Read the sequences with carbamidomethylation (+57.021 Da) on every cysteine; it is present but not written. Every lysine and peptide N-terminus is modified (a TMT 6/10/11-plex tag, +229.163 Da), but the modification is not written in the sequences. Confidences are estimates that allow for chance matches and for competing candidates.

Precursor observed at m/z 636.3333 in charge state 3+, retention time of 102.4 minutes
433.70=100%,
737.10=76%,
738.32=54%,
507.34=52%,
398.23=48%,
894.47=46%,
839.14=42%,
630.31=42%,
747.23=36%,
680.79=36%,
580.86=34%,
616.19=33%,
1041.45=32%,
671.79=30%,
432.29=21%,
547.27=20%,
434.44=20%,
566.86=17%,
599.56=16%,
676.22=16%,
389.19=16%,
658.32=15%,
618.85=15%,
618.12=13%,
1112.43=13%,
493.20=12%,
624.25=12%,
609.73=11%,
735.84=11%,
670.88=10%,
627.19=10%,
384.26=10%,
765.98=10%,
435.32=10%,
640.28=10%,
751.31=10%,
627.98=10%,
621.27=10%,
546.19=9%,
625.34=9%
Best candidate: DLLSHAFFAEDTGVR (0.99)
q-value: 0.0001
From protein: Serine/threonine-protein kinase WNK2 (Wnk2, Q3UH66)
Position in protein: 446-460
Order not shown by the fragments: D1-S4, T12-R15
Ion assignments:
ion	m/z
b5++	398.23
y4	432.29
b6++	433.70
b7++	507.34
y5	547.27
b8++	580.86
b9++	616.19
p-H2O+++	630.31
b4-H2O	640.28
b4	658.32
b10-H2O++	671.79
y6	676.22
b10++	680.79
y7	747.23
y8	894.47
y9	1041.45
y10	1112.43

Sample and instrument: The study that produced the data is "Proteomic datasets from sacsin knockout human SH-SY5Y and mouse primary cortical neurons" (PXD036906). organism=Mus musculus. Protease: trypsin. Fragment ions were generated by CID. MS2 resolution: low (0.5 m/z tolerance).